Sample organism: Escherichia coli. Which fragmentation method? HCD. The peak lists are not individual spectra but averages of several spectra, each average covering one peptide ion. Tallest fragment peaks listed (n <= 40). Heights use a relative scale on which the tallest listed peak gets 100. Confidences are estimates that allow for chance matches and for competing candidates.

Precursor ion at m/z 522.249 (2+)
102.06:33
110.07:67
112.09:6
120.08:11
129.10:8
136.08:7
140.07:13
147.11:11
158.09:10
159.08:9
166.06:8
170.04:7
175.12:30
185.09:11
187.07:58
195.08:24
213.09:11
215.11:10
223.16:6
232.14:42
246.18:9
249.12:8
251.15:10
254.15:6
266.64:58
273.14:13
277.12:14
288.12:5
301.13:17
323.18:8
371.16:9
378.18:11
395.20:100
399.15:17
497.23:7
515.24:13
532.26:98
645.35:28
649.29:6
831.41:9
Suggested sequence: E(pyro)TGEIHYGR - 0.99
Elemental formula: C45H66N14O15
Intensity explained: 88%
Bonds covered: 6 of 8
Order taken from the database: E1-T2, G3-E4
Fragment assignments:
y1 +R 175.12
y2 +G 232.14
y3 +Y 395.20
y4 +H 532.26
y4 2+ 266.64
y5 +I 645.35
y5 2+ 323.18
y7 +GE 831.41
b2 +E(pyro)T 213.09
b4 +GE 399.15
b6 +IH 649.29
y1-NH3 158.09
y2-NH3 215.11
y3-NH3 378.18
y4-NH3 515.24
b2-H2O 195.08
a2 185.09
a4 371.16
int(TG) 159.08
int(GE) 187.07
int(IH-CO) 223.16
int(IH) 251.15
int(HY-CO) 273.14
int(TGE) 288.12
int(HY) 301.13
E immonium 102.06
H immonium 110.07
R-NH3 immonium 112.09
Y immonium 136.08